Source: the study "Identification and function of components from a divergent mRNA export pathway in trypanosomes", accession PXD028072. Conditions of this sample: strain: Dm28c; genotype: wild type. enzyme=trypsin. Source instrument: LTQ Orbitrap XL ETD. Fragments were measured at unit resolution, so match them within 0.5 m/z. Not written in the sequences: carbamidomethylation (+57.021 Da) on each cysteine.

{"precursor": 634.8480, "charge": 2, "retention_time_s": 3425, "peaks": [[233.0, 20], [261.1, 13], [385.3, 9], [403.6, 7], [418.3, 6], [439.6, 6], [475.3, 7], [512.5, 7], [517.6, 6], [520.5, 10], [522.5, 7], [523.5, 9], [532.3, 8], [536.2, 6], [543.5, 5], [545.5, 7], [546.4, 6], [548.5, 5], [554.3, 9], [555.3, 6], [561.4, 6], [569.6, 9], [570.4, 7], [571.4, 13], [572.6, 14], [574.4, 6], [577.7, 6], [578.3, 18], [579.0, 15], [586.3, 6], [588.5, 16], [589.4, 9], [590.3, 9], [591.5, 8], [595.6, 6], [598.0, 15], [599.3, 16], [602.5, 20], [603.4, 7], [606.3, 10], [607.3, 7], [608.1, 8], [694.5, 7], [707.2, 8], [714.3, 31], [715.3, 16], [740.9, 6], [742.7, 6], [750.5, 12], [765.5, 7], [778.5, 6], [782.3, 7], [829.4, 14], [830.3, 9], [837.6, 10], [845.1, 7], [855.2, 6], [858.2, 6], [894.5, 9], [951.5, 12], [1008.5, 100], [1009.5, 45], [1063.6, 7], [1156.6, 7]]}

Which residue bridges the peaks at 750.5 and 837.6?
Gap of 87.1 observed, consistent with residue mass 87.0 for serine (S).

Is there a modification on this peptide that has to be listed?
No, nothing to report.

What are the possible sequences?
1. IFGGGSTEFLLK 0.99

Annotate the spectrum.
520.5: y4 | 750.5: y6 | 837.6: y7 | 894.5: y8 | 951.5: y9 | 1008.5: y10 | 578.3: y11²⁺ | 261.1: b2 | 569.6: y11-H2O²⁺

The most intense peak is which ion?
What appears at m/z 1008.5 is y10, namely the last 10 residues (GGGSTEFLLK), charge 1+.

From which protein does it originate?
ATP-dependent DEAD/H RNA helicase (TCDM_00363, V5DU12), residues 1972 to 1983.

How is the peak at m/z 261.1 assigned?
m/z 261.1 corresponds to b2, i.e. the first 2 residues (IF), charge 1+.

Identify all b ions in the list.
b2.